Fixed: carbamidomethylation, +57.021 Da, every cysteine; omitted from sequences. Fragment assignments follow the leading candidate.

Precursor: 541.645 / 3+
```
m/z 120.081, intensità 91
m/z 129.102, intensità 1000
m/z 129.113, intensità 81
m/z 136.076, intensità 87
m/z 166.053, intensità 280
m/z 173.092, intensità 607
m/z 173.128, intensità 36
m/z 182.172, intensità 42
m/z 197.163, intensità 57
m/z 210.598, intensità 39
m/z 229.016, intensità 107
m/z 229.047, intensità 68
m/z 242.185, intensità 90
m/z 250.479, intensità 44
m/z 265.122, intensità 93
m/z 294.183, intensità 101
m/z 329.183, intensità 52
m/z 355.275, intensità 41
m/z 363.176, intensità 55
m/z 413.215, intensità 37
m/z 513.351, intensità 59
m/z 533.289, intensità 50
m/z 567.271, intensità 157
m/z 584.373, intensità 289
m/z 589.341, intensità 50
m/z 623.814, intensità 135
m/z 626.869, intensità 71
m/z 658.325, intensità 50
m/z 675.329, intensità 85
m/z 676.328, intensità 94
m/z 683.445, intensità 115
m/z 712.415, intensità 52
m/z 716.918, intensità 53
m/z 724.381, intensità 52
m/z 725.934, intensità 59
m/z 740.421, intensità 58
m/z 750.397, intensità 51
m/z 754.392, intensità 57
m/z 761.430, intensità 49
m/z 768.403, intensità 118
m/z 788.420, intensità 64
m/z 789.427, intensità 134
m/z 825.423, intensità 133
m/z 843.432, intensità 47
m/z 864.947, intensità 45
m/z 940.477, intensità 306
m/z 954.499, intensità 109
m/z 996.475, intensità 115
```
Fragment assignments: 173.092 (y2) | 843.432 (y8) | 940.477 (y9) | 242.185 (b2) | 355.275 (b3) | 584.373 (b6) | 683.445 (b7) | 626.869 (b12++) | 725.934 (b14++) | 825.423 (y8-H2O) | 413.215 (y8-H2O++) | 716.918 (b14-H2O++) | 329.183 (internal GTAV) | 129.113 (imm(R))
Best match: KLIGTAVPQRTSPTGP (confidence 0.90)
Modified residues: none
Molecular formula: C71H123N21O22
Monoisotopic mass: 1621.9152 Da
Intensity explained: 35%
Cleavages seen: 7 of 15
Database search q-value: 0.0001
Source protein: Microtubule-associated protein RP/EB family member 3 (MAPRE3, Q9UPY8)
Position in protein: 151-166
Species: Homo sapiens

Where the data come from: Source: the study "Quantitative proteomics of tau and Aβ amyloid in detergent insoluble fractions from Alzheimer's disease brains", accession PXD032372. The sample derives from Homo sapiens. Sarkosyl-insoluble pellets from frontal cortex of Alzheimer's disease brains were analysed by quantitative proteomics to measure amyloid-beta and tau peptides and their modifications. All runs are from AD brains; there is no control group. Sample details: material: frontal cortex; clinical group: Alzheimer's disease. Digestion was done with Lys-N. Instrument: Orbitrap Eclipse; fragmentation: HCD.